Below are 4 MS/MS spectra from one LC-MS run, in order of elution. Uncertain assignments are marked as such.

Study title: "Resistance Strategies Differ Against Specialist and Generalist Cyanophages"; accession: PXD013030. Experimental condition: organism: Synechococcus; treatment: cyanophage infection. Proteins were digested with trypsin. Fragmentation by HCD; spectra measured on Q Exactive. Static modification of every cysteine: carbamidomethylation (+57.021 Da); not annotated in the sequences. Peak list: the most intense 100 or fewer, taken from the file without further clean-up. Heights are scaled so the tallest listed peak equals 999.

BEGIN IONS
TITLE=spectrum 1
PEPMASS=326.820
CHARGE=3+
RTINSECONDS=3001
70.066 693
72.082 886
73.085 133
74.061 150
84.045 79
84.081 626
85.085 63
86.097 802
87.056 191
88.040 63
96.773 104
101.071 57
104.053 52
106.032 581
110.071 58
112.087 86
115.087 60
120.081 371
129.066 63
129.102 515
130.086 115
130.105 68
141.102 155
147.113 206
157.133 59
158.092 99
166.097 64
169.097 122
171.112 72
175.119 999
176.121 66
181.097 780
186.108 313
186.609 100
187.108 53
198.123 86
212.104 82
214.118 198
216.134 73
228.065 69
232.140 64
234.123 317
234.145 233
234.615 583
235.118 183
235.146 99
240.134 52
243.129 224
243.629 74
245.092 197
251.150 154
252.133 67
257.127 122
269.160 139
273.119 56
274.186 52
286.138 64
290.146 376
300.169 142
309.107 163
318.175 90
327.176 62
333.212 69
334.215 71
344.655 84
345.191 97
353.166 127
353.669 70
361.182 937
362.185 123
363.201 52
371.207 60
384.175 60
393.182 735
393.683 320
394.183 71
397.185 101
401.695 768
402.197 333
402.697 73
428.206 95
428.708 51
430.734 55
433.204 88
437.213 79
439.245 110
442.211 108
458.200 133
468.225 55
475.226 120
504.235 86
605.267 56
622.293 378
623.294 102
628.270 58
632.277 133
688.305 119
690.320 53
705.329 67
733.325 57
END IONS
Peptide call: no peptide assigned
Precursor neutral mass: 977.438 Da

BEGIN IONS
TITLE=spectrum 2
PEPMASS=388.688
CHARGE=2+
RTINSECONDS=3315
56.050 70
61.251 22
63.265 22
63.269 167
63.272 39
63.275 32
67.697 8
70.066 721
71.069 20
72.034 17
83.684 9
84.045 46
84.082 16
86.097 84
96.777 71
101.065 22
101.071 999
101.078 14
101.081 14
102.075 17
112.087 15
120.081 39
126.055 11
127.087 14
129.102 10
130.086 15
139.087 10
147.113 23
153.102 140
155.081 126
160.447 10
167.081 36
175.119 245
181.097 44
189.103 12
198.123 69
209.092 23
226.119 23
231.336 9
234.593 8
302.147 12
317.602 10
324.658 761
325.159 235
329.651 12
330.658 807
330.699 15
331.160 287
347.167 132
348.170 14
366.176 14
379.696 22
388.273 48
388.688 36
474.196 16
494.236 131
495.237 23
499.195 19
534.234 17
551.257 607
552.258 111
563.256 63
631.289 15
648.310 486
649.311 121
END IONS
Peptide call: unassigned
Precursor neutral mass: 775.361 Da

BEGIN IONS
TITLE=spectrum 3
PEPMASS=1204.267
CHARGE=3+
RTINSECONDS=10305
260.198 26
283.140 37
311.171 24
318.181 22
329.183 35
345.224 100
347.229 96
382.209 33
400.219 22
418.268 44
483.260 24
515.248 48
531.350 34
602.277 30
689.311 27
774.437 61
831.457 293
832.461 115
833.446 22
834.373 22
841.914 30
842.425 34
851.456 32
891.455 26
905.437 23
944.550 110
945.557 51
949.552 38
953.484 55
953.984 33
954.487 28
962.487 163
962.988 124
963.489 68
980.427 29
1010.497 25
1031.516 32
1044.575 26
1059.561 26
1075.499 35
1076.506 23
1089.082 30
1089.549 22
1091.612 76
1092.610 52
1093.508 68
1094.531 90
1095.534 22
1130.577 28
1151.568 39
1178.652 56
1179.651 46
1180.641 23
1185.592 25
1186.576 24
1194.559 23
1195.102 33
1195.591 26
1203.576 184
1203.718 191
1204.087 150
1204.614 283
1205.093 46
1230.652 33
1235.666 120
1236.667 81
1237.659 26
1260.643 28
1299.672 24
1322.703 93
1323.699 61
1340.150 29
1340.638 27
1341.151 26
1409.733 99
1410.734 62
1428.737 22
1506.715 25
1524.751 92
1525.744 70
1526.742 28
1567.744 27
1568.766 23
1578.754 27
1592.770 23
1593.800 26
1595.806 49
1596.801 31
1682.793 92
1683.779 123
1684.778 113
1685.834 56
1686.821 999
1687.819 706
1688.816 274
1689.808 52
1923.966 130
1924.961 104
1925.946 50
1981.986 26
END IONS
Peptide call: unknown
Precursor neutral mass: 3609.779 Da

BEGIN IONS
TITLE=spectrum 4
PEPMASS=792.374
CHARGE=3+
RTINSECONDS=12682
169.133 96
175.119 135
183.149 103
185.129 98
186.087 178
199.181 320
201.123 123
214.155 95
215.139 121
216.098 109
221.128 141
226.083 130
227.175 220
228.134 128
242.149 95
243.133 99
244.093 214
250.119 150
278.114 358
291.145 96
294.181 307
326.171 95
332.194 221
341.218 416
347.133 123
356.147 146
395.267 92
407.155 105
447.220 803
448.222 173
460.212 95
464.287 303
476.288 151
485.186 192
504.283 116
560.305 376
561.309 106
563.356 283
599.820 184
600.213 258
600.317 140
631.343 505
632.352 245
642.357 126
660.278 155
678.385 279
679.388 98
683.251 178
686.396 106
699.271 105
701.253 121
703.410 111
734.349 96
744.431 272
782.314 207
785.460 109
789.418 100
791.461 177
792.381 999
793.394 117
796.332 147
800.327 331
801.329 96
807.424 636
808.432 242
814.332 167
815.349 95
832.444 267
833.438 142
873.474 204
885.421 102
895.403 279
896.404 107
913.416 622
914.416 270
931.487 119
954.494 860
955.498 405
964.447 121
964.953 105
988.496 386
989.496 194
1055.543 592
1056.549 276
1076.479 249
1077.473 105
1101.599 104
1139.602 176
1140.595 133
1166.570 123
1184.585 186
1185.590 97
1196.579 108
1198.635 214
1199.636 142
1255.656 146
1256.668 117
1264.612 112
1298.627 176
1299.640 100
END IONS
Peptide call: no confident match
Precursor neutral mass: 2374.100 Da